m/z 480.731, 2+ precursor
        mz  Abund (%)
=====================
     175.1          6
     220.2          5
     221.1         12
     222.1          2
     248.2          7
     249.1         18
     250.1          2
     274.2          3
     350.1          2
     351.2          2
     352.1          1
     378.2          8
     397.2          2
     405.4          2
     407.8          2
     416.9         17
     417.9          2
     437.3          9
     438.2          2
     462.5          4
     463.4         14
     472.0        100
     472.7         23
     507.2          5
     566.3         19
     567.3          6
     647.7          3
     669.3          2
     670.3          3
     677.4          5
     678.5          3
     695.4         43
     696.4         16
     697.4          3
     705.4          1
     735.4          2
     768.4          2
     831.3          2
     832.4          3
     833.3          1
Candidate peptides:
#1 QHEEYVR	99%
Calculated mass: 959.4461 Da; Backbone bonds with an ion: 6 of 6; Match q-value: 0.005; Observed mass: 959.447 Da
Peak annotations: 175.1 y1; 248.2 b2-H2O; 249.1 b2-NH3; 274.2 y2; 378.2 b3-NH3; 407.8 y6-H2O++; 416.9 y6++; 437.3 y3; 438.2 y3 13C; 472.0 precursor-H2O++; 507.2 b4-NH3; 566.3 y4; 567.3 y4 13C; 669.3 b5-H2O; 670.3 b5-NH3; 677.4 y5-H2O; 678.5 y5-H2O 13C; 695.4 y5; 696.4 y5 13C; 768.4 b6-H2O; 832.4 y6; 833.3 y6 13C

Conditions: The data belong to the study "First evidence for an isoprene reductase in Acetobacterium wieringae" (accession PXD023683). Sample details: organism: enrichment culture (Acetobacterium wieringae and Comamonas sp.); material: cells; medium: H2/bicarbonate minimal medium; treatment: isoprene; time: 10 days. Peptides were generated by digestion with trypsin. Spectra were acquired by HCD fragmentation; the instrument was Orbitrap Fusion Lumos. Fragment masses are of low resolution, good to about 0.5 m/z.